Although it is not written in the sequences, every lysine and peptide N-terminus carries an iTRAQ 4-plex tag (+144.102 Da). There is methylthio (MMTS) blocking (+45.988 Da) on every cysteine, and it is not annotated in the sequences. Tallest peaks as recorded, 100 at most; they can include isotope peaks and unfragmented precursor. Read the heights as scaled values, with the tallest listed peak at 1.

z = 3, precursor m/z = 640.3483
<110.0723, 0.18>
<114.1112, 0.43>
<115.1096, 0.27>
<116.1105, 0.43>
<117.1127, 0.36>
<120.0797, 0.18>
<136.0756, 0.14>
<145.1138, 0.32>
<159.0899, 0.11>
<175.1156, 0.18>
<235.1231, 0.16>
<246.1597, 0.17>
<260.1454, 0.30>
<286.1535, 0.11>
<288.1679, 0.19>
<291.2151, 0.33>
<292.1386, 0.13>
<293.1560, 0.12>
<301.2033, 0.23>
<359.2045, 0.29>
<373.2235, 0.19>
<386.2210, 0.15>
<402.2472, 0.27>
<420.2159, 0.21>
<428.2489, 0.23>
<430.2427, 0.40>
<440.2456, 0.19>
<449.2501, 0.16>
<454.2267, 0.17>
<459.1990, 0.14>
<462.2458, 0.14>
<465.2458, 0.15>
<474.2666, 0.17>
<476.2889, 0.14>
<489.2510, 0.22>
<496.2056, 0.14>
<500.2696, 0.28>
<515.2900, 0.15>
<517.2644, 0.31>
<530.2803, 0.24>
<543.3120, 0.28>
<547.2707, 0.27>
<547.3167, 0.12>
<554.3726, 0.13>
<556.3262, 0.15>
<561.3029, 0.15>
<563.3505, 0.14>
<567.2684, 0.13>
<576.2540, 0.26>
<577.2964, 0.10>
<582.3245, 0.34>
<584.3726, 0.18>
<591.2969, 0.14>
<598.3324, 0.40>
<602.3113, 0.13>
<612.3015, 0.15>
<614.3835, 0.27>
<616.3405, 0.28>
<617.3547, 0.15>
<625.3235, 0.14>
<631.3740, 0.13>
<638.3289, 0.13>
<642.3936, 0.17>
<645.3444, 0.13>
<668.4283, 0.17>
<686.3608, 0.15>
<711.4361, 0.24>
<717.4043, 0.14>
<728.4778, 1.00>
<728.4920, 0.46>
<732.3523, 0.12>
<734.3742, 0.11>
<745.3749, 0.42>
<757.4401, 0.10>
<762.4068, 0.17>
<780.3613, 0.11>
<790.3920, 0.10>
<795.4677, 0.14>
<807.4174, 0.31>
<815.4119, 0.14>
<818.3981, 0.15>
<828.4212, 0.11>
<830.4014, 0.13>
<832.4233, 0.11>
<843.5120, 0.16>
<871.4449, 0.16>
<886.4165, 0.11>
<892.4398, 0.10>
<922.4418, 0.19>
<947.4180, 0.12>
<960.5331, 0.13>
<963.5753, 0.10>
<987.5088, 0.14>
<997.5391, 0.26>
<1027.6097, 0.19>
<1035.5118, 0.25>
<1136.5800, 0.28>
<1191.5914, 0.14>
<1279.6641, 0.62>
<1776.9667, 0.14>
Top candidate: DLGSVEM(ox)ALDPAIKR
Chance of being right: 99%
Theoretical neutral mass: 1918.0437 Da
Precursor mass error: -10.8 ppm
Explained intensity: 23%
Backbone bonds with an ion: 8 of 14
Residues whose order the peaks leave open: D1-L2, M7-L9, P11-K14
Fragment annotation: 114.1112 (tag reporter); 115.1096 (tag reporter); 116.1105 (tag reporter); 117.1127 (tag reporter); 175.1156 (y1); 373.2235 (b2); 402.2472 (a3); 430.2427 (b3); 517.2644 (b4); 598.3324 (b5-H2O); 616.3405 (b5); 728.4920 (y5); 745.3749 (b6); 828.4212 (b7-CH4SO); 843.5120 (y6); 1191.5914 (b10)

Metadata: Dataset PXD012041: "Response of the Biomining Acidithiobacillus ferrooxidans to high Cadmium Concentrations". The biological material was derived from Acidithiobacillus ferrooxidans ATCC 53993. Sample conditions: strain: ATCC 53993; material: cells; itraq mix: control (114), adapted to 100 mM CdSO4 (115), 60 min shock in 75 mM CdSO4 (116). The peptides result from digestion with trypsin. Run on TripleTOF 5600.